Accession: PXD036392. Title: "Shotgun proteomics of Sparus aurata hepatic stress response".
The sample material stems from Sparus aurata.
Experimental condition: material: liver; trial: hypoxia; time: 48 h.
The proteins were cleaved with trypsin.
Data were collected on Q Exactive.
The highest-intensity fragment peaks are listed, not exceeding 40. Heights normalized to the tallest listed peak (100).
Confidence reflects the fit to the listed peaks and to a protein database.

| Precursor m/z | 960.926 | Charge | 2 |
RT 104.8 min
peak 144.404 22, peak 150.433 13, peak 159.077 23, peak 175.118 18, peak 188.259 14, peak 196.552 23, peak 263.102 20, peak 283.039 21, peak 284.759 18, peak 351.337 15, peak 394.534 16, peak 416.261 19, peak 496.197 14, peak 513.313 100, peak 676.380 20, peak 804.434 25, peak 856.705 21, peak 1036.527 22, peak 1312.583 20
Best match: SAFDSTM(ox)ETMQYPQIR
Conf.: 0.95
Not ruled out: -
Modifications: oxidation on M7; Elemental formula: C81H125N21O29S2; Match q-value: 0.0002; Taxon: Sparus aurata; Precursor neutral mass: 1919.837 Da; Residues whose order the peaks leave open: S1-A2, F3-T6, M7-E8, T9-M10, Q14-I15
Peak annotations: b2 (159.077), y1 (175.118), int. FD (263.102), y3 (416.261), y4 (513.313), y5 (676.380), y6 (804.434), y8 (1036.527), y10 (1312.583)